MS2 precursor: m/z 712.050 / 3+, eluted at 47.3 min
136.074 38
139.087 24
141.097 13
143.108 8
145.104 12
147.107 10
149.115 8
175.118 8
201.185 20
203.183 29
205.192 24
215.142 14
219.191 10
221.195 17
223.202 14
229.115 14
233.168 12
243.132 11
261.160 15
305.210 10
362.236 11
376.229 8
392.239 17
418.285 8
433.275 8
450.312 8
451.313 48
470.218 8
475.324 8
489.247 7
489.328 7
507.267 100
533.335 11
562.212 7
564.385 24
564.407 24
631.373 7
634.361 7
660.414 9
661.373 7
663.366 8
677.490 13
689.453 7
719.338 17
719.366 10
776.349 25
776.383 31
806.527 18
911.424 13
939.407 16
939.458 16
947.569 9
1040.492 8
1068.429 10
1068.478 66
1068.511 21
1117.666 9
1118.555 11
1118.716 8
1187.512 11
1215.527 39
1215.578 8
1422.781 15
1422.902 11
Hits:
1. [iTRAQ8plex]-SDPDGYEFLEILK[iTRAQ8plex] - 99%
Mods: an iTRAQ 8-plex tag on the N-terminus and an iTRAQ 8-plex tag on K13 | Elemental formula: C84[13C]14H152N20[15N]2O30 | Theoretical neutral mass: 2133.1455 Da | Intensity explained: 41% | Cleavages seen: 10 of 12 | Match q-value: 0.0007 | From protein: Calsequestrin (CASQ2, A0ABI7YF94) | Residues: 277-289 | Taxon: Felis catus
Identified fragments: b2 (507.27), b7 (1068.48), y1 (451.31), b8 (1215.53), immonium Y (136.07), b5 (776.38), y2 (564.41), y4 (806.53), b4 (719.34), b1 (392.24), y3 (677.49), tag ion (305.21), int. PDGYE (562.21)

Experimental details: Biological source: Felis catus. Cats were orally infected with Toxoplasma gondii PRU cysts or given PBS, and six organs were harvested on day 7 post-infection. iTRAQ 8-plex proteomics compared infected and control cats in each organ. Recorded for this sample: time: 7 days post-infection. Protease used: trypsin. Spectra from TripleTOF 5600.